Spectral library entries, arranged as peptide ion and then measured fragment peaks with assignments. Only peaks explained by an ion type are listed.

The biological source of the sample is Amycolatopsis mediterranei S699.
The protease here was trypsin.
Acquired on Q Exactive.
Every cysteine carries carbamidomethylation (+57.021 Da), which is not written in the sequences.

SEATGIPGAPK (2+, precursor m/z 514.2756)
74.060	8 <imm. T>
84.045	6 <imm. E-18>
84.081	11 <imm. K-17>
86.097	52 <imm. L/I>
102.055	6 <imm. E>
129.102	23 <y1-18>
147.113	13 <y1>
189.087	63 <a2>
217.081	81 <b2>
226.118	8 <int PGA>
226.154	6 <y2-18>
244.165	38 <y2>
288.120	14 <b3>
315.203	10 <y3>
397.231	8 <y9-18^2+>
469.276	100 <y5>
639.381	28 <y7>
740.429	29 <y8>
811.465	34 <y9>
Probability: 99%

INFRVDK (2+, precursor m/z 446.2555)
72.081	3 <imm. V>
84.081	8 <imm. K-17>
86.097	100 <imm. L/I>
88.039	1 <imm. D>
120.081	3 <imm. F>
129.102	5 <y1-18>
130.086	5 <y1-17>
147.112	7 <y1>
200.139	2 <a2>
211.107	2 <b2-17>
228.134	5 <b2>
262.141	2 <y2>
389.713	7 <y6^2+>
437.742	2 <parent-17^2+>
517.306	3 <y4>
518.272	3 <int FRVD>
531.308	2 <b4>
646.358	1 <y5-18>
647.348	2 <y5-17>
664.376	13 <y5>
745.397	6 <b6>
760.410	2 <y6-18>
761.391	4 <y6-17>
778.417	24 <y6>
Probability: 99%

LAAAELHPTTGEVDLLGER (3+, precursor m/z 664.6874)
143.081	5 <int AA>
157.133	67 <a2>
175.120	11 <y1>
185.128	65 <b2>
235.119	5 <int HP>
251.149	4 <int LH>
256.166	12 <b3>
272.124	11 <int AAE>
343.162	4 <int AAAE>
361.184	16 <y3>
380.193	4 <int ELH>
451.230	5 <int AELH>
474.263	12 <y4>
494.266	22 <y9^2+>
587.348	17 <y5>
643.835	4 <y12^2+>
644.337	4 <y12^2+ isotope>
702.372	16 <y6>
703.368	18 <y13-18^2+>
712.359	17 <y13^2+>
768.909	9 <y14^2+>
801.445	4 <y7>
868.939	14 <y16^2+>
904.465	53 <y17^2+>
939.982	25 <y18^2+>
987.520	5 <y9>
1088.556	6 <y10>
1189.597	5 <y11>
1191.605	4 <b12>
1268.657	4 <y12-18>
1286.660	100 <y12>
1423.708	4 <y13>
Probability: 99%